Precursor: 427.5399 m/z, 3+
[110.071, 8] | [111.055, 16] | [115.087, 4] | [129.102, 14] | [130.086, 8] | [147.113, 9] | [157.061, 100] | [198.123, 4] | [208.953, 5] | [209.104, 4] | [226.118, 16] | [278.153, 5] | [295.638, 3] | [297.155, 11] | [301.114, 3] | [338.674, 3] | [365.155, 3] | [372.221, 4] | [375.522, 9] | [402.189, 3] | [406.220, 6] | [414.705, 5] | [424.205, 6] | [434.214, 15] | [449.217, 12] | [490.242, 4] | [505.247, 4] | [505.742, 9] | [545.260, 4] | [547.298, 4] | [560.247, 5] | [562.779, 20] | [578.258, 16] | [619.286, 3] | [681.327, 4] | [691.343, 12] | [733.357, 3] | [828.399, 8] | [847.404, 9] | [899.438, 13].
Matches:
1. (ac)-NPQAHIEGNMK: 99%
Modified residues: acetylation on the N-terminus; Calculated monoisotopic mass: 1279.5979 Da; Error: -0.0 ppm; Species: Homo sapiens; Observed mass: 1279.598 Da; Residues the ladder does not order: P2-Q3, G8-N9
Ion assignments: 110.071 -> H immonium | 129.102 -> y1-H2O | 130.086 -> y1-NH3 | 147.113 -> y1 | 157.061 -> b1 | 209.104 -> int. AH | 226.118 -> a2 | 278.153 -> y2 | 295.638 -> b5^2 | 297.155 -> int. PQA | 301.114 -> int. EGN | 375.522 -> y10^3 | 414.705 -> y7^2 | 434.214 -> int. PQAH | 449.217 -> y4 | 505.247 -> y9-H2O^2 | 505.742 -> y9-NH3^2 | 547.298 -> int. PQAHI | 560.247 -> y5-H2O | 562.779 -> y10^2 | 578.258 -> y5 | 691.343 -> y6 | 828.399 -> y7 | 899.438 -> y8

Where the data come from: The sample derives from Homo sapiens. The digesting enzyme was trypsin. Fragmented by HCD.